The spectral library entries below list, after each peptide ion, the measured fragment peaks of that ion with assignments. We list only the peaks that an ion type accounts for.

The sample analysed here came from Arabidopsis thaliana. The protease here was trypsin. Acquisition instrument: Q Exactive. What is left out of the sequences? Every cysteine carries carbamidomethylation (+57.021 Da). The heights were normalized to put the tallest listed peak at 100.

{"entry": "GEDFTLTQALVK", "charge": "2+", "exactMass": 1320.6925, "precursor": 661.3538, "peak_list": [[101.071, 26, "immonium Q"], [102.055, 21, "immonium E"], [120.081, 100, "immonium F"], [129.102, 95, "y1-18"], [130.087, 37, "y1-17"], [147.113, 55, "y1"], [159.077, 60, "a2"], [187.072, 62, "b2"], [246.181, 16, "y2"], [284.089, 3, "b3-18"], [301.151, 17, "int. TQA"], [302.098, 54, "b3"], [359.264, 3, "y3"], [414.235, 19, "int. LTQA"], [430.304, 11, "y4"], [659.409, 29, "y6"], [772.496, 21, "y7"], [873.547, 25, "y8"]]}
Confidence in the match: very high